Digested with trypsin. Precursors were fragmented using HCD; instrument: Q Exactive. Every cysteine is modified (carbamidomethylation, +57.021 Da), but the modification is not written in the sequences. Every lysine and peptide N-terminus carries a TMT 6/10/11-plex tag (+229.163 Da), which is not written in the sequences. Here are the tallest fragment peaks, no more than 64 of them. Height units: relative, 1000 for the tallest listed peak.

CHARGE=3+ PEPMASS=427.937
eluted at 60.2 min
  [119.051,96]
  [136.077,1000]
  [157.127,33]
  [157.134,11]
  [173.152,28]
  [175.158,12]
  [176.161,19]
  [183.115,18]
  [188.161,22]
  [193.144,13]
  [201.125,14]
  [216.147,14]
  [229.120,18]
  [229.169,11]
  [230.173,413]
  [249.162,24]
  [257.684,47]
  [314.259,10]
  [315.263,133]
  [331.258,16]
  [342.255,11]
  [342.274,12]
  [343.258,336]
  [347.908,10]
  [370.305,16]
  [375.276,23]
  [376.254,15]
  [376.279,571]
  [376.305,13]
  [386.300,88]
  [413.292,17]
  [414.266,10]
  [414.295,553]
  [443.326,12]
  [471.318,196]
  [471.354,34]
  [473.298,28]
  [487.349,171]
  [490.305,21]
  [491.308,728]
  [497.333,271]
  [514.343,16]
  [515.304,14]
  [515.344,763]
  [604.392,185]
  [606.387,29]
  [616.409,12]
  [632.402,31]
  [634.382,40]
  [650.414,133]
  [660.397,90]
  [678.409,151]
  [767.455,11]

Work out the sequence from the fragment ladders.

The precursor m/z of 427.937 at charge 3+ translates to a neutral mass of 1280.789 Da.

Starting from water plus a proton (19.018), the y series reads from the C-terminus:
y1 376.279: +357.261 = K(+229.16)
y2 491.308: +115.029 = D
y3 604.392: +113.084 = L/I
y4 767.455: +163.063 = Y
Gap from the last y ion to MH+: 514.34 = a gap, not read here

Stepping through the b ions from the N-terminus, beginning from a proton (1.007):
b1 343.258: +342.251 = L/I with the terminal +229.16
b2 414.295: +71.037 = A
b3 515.344: +101.049 = T
b4 678.409: +163.065 = Y
Final b -> MH+ less water: 585.38 = a gap, not read here

Match = LATYLDK, mass (calc.) = 1280.775 Da. Note that the steps do not separate L from I.

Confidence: very high
Ions assigned: 376.279 [y1+ +K], 491.308 [y2+ +D], 604.392 [y3+ +L], 767.455 [y4+ +Y], 343.258 [b1+ +L], 414.295 [b2+ +A], 515.344 [b3+ +T], 678.409 [b4+ +Y], 473.298 [y2-H2O+], 497.333 [b3-H2O+], 660.397 [b4-H2O+], 315.263 [a1+], 386.300 [a2+], 487.349 [a3+], 650.414 [a4+], 201.125 [LD-CO internal], 229.120 [LD internal], 136.077 [imm. Y], 230.173 [tag ion]